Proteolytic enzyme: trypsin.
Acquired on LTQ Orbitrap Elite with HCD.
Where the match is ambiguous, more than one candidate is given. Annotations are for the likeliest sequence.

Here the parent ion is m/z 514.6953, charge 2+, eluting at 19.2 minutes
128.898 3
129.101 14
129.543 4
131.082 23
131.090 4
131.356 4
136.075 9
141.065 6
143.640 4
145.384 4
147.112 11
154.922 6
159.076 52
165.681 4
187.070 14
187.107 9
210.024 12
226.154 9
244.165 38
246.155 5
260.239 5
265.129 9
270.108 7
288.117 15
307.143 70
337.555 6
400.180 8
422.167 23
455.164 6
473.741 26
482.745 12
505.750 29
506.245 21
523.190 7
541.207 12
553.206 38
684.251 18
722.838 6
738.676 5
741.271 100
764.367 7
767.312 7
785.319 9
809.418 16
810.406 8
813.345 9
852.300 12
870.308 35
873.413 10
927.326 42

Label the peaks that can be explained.
y1 +K = 147.112; y2 +C[Carbamidomethyl] = 307.143; y3 +D = 422.167; y4 +M = 553.206; y5 +M = 684.251; y6 +G = 741.271; y7 +E = 870.308; y8 +G = 927.326; b2 +TG = 159.076; b3 +E = 288.117; y1-H2O = 129.101; y7-H2O = 852.300; y8-H2O²⁺ = 455.164; b2-H2O = 141.065; b3-H2O = 270.108; a2 = 131.082; GE internal = 187.070

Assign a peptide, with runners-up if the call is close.
TGEGMMDC[Carbamidomethyl]K
Confidence in the match: confident

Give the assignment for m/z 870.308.
Peak at m/z 870.308, assigned y7: the last 7 residues (EGMMDCK), charge 1+.

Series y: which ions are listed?
y1, y2, y3, y4, y5, y6, y7 and y8.

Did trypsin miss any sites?
No, none.

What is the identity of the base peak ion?
m/z 741.271 is assigned as y6, that is, the last 6 residues (GMMDCK), charge 1+.